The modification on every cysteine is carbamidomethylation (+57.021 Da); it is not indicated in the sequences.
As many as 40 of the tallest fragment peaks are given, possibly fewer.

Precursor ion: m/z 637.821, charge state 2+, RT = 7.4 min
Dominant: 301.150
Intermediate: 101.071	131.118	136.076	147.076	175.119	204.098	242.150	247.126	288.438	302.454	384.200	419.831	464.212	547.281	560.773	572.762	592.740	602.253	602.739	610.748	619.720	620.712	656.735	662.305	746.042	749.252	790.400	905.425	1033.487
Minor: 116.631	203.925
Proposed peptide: LQQDKDGLSDR (confidence 99%)
Formula: C51H87N17O21
Explained intensity: 49%
Bond coverage: 6 of 10
Protein match: ABC transporter ATP-binding protein ARB1 (ARB1, P40024)
Order not shown by the fragments: L1-Q2, G7-D10
Peak identities: 101.071: imm. Q, 175.119: y1, 242.150: b2, 301.150: internal KDG, 547.281: y5, 572.762: y10-NH3^2, 662.305: y6, 790.400: y7, 905.425: y8, 1033.487: y9

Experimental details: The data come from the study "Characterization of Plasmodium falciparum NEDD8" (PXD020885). The sample under study is from Saccharomyces cerevisiae. Sample conditions: strain: BY4741; material: anti-HA immunoprecipitate of cell lysate; genotype: wild type; treatment: anti-HA immunoprecipitation; medium: YPD; extract: in-gel tryptic digest. Protein digestion was performed with trypsin. Fragmentation by HCD; spectra measured on Q Exactive HF.